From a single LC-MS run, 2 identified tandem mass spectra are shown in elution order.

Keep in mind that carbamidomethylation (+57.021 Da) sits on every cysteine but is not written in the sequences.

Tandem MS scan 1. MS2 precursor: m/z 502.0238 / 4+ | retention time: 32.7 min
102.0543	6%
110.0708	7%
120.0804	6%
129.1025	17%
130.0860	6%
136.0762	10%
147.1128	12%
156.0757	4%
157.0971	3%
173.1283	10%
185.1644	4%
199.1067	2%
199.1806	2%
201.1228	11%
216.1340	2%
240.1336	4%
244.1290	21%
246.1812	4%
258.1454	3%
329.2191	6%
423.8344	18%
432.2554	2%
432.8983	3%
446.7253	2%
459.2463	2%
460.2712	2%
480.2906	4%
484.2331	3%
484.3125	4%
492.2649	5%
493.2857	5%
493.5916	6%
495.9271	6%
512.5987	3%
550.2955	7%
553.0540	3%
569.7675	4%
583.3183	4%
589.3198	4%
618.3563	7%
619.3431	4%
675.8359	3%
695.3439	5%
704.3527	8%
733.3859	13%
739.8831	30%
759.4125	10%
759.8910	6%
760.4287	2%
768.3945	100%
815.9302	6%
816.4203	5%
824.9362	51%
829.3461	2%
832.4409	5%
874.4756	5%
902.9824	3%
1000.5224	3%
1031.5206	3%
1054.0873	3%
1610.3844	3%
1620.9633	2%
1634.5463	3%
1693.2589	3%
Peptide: ISGVIGPYRETVDSVERK
Match confidence: 0.99
Calculated mass: 2004.0640 Da
Precursor mass error: +1.0 ppm
Intensity explained: 67%
Bond coverage: 9 of 17
Source protein: Laminin subunit beta-1 (LAMB1, P07942)
Order taken from the database: I1-S2, P7-V12, S14-V15, E16-R17
Peak identities: 102.0543 -> Imm-E | 129.1025 -> y1-H2O | 130.0860 -> y1-NH3 | 136.0762 -> Imm-Y | 147.1128 -> y1 | 157.0971 -> internal GV | 173.1283 -> a2 | 201.1228 -> b2 | 240.1336 -> b3-H2O | 244.1290 -> internal SGV | 258.1454 -> b3 | 432.2554 -> y3 | 493.5916 -> y12^3 | 512.5987 -> y13^3 | 550.2955 -> y14^3 | 583.3183 -> y15^3 | 618.3563 -> y5 | 733.3859 -> y6 | 739.8831 -> y12^2 | 768.3945 -> y13^2 | 815.9302 -> y14-H2O^2 | 816.4203 -> y14-NH3^2 | 824.9362 -> y14^2 | 874.4756 -> y15^2 | 902.9824 -> y16^2

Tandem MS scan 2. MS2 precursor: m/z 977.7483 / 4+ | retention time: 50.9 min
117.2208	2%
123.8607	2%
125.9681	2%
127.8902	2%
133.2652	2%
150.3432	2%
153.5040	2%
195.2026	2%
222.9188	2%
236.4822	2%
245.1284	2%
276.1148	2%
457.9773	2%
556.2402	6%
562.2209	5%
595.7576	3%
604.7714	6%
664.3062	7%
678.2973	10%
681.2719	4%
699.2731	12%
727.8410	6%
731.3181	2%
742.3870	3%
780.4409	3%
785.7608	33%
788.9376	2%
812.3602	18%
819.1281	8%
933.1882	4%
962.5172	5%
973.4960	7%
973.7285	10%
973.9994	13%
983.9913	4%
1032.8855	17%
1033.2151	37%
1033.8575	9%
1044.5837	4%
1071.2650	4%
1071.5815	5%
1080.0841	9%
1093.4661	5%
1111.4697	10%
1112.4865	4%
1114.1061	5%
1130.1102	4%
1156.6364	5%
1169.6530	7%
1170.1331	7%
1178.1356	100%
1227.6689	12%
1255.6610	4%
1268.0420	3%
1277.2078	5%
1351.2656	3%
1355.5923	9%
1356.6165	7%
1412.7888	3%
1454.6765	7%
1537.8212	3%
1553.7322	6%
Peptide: [+42.0106]-FNEEHIPDSPFVVPVASPSGDARRLTVSSLQESGLK
Match confidence: 0.90
Calculated mass: 3906.9752 Da
Precursor mass error: -2.8 ppm
Intensity explained: 68%
Bond coverage: 9 of 35
Source protein: Filamin-A (FLNA, P21333)
Order taken from the database: F1-E4, P7-S9, P14-V15, A16-K36
Peak identities: 245.1284 -> internal PF | 556.2402 -> b9^2 | 562.2209 -> b4 | 595.7576 -> b10-H2O^2 | 604.7714 -> b10^2 | 678.2973 -> b11^2 | 681.2719 -> b5-H2O | 699.2731 -> b5 | 727.8410 -> b12^2 | 785.7608 -> y23^3 | 812.3602 -> b6 | 933.1882 -> y27^3 | 973.4960 -> precursor-NH3^4 | 1032.8855 -> y30^3 | 1033.2151 -> y30^3 M+1 | 1071.5815 -> y21-NH3^2 | 1080.0841 -> y21^2 | 1093.4661 -> b9-H2O | 1111.4697 -> b9 | 1178.1356 -> y23^2 | 1227.6689 -> y24^2 | 1277.2078 -> y25^2 | 1355.5923 -> b11 | 1454.6765 -> b12 | 1553.7322 -> b13

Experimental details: The sample material stems from Homo sapiens. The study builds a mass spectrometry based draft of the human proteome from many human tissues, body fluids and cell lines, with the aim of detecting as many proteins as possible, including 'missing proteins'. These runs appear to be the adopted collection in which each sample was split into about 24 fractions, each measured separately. Enzyme used for proteolysis: trypsin. The experiment used HCD for fragmentation.